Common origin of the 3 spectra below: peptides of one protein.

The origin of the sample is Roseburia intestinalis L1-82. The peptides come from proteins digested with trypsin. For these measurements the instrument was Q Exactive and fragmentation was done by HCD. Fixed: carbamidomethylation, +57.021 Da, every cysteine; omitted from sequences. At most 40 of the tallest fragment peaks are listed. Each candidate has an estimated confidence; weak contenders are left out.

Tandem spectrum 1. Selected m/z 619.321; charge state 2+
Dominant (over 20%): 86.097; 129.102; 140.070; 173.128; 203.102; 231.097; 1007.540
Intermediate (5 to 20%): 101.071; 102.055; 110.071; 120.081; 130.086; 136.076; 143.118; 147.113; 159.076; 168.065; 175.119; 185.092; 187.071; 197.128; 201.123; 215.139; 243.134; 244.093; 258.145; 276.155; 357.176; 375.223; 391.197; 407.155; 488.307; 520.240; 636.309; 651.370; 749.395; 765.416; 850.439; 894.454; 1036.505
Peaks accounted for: 147.113 is y1 +K; 276.155 is y2 +E; 375.223 is y3 +V; 488.307 is y4 +L; 651.370 is y5 +Y; 765.416 is y6 +N; 894.454 is y7 +E; 1007.540 is y8 +L; 231.097 is b2 +TE; 129.102 is y1-H2O; 130.086 is y1-NH3; 258.145 is y2-H2O; 203.102 is a2; 215.139 is EL-CO internal; 243.134 is EL internal; 244.093 is EN internal; 357.176 is LEN internal; 391.197 is NYL internal; 407.155 is ENY internal; 520.240 is LENY internal; 86.097 is immonium L/I; 102.055 is immonium E; 136.076 is immonium Y
Call: TELENYLVEK 0.99
Probably co-isolated: TVDATIAGEFGR, charge 2, m/z 618.82; its peaks: 175.119 is y1; 201.123 is b2; 636.309 is y6; 749.395 is y7; 850.439 is y8; 1036.505 is y10

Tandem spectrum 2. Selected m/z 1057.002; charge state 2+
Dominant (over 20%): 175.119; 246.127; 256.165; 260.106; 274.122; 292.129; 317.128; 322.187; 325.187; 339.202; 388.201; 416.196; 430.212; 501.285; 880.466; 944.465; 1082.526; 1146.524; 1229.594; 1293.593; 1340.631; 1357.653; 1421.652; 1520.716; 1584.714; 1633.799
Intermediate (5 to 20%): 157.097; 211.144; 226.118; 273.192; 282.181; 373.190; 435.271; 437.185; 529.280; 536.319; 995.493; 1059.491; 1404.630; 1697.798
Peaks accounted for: 175.119 is y1 +R; 322.187 is y2 +F; 435.271 is y3 +L; 536.319 is y4 +T; 944.465 is y7 +NFM[Oxidation]; 1059.491 is y8 +D; 1146.524 is y9 +S; 1293.593 is y10 +F; 1421.652 is y11 +Q; 1584.714 is y12 +Y; 1697.798 is y13 +I; 157.097 is b2 +VG; 256.165 is b3 +V; 416.196 is b4 +C; 529.280 is b5 +I; 880.466 is y7-CH4SO; 995.493 is y8-CH4SO; 1082.526 is y9-CH4SO; 1229.594 is y10-CH4SO; 1357.653 is y11-CH4SO; 1404.630 is y11-NH3; 1520.716 is y12-CH4SO; 1633.799 is y13-CH4SO; 388.201 is a4; 501.285 is a5; 317.128 is GVC internal; 373.190 is VCI internal; 430.212 is GVCI internal; 437.185 is CIY internal
Call: VGVCIYQFSDNFM[Oxidation]TLFR 0.99

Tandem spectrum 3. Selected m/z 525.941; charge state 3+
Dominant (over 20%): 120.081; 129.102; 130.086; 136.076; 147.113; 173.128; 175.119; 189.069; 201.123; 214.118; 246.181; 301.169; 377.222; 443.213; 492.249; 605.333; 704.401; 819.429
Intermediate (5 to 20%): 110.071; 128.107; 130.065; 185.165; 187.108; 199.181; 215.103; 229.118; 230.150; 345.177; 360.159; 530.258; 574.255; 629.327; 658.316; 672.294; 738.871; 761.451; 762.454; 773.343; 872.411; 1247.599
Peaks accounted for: 147.113 is y1 +K; 246.181 is y2 +V; 377.222 is y3 +M; 492.249 is y4 +D; 605.333 is y5 +L; 704.401 is y6 +V; 819.429 is y7 +D; 1247.599 is y11; 738.871 is y13(2+) +TK; 201.123 is b2 +VT; 629.327 is b6; 872.411 is b8 +QD; 129.102 is y1-H2O; 130.086 is y1-NH3; 173.128 is a2; 187.108 is DV-CO internal; 215.103 is DV internal; 229.118 is LD internal; 230.150 is TK internal; 345.177 is TKD internal; 360.159 is LDM internal; 443.213 is DVLD internal
Call: VTKDNAQDVLDMVK 0.99

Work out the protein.
D-galactose/methyl-galactoside binding periplasmic protein MglB (mglB_1, C7G6J4).

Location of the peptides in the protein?
VGVCIYQFSDNFMTLFR (80-96), TELENYLVEK (97-106), VTKDNAQDVLDMVK (370-383).

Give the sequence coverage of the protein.
11% of the protein: 41 of 383 residues.